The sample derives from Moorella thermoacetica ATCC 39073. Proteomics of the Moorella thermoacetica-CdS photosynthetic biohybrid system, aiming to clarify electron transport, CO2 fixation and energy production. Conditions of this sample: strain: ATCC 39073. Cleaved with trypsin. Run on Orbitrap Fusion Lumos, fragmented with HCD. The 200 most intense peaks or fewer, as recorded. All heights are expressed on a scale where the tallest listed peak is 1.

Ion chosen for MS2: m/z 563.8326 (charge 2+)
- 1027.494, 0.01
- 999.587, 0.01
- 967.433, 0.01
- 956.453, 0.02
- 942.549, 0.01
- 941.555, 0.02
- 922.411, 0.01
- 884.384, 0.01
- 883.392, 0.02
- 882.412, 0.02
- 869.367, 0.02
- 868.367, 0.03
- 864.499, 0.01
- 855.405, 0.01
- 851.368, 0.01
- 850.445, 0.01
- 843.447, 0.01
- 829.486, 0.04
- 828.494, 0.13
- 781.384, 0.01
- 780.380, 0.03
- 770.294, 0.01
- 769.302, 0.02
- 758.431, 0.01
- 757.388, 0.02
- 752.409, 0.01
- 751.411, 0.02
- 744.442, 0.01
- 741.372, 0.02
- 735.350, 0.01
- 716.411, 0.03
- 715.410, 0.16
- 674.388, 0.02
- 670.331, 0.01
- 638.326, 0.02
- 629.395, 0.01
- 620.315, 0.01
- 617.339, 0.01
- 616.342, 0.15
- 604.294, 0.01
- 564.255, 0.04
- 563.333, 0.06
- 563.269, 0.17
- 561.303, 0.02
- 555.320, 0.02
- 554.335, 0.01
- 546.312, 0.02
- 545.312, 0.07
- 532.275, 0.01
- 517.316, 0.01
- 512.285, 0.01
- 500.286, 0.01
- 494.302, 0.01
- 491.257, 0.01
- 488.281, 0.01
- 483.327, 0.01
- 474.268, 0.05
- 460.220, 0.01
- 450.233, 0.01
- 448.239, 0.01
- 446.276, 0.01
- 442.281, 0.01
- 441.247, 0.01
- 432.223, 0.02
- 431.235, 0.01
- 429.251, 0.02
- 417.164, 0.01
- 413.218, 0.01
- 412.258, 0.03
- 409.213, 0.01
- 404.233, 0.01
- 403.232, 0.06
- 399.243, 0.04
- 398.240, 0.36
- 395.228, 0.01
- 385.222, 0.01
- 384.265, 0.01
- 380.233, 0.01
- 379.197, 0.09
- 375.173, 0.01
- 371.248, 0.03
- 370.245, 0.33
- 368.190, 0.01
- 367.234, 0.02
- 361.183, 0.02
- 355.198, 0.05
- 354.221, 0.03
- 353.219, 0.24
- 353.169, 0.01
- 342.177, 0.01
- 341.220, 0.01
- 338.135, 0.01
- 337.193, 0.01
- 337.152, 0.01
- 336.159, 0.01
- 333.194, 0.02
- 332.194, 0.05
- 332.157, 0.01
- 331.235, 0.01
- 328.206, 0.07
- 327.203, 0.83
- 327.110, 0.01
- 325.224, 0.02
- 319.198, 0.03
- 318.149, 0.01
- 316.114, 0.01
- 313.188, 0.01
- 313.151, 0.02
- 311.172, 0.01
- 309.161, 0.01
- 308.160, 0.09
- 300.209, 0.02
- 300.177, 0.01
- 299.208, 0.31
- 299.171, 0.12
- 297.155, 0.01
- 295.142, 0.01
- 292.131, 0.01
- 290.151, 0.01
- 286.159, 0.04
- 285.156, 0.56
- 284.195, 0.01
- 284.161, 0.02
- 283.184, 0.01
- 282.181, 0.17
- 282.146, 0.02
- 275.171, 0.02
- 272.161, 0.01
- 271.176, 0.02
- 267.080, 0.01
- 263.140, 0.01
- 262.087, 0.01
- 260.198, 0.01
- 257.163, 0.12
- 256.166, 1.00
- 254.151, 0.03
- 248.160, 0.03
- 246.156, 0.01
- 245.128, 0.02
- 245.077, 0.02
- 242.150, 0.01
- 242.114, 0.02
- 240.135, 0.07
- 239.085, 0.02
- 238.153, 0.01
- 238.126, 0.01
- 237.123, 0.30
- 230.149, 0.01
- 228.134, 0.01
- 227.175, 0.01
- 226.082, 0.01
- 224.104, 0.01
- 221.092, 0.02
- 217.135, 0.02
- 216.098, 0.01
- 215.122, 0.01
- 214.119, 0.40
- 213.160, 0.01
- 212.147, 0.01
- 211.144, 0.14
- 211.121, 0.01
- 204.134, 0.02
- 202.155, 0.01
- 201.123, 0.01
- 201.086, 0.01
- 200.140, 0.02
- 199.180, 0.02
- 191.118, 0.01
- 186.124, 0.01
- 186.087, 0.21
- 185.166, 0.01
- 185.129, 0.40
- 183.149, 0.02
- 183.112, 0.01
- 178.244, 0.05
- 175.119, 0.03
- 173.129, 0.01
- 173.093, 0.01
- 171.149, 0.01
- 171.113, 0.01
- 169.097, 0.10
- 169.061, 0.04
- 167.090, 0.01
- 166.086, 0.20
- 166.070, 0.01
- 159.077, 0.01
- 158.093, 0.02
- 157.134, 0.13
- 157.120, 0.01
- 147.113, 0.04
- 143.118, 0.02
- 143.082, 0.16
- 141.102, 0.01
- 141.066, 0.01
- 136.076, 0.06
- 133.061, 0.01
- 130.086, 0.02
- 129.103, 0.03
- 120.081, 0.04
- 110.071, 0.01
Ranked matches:
1) ANILVAAAAGAGK - uncertain
2) ANLLVAAAAGAGK - outside chance
Precursor neutral mass: 1125.651 Da
Peak labels, assuming the first: 129.10 y1-H2O+, 130.09 y1-NH3+, 147.11 y1+, 158.09 a2+, 169.06 b2-NH3+, 186.09 b2+, 186.12 y2-H2O+, 204.13 y2+, 257.16 y3-H2O+, 271.18 a3+, 275.17 y3+, 282.15 b3-NH3+, 299.17 b3+, 300.18 b3+ isotope, 332.19 y4+, 333.19 y4+ isotope, 395.23 b4-NH3+, 403.23 y5+, 404.23 y5+ isotope, 412.26 b4+, 474.27 y6+, 494.30 b5-NH3+, 555.32 precursor-NH3++, 616.34 y8+, 715.41 y9+, 716.41 y9+ isotope, 828.49 y10+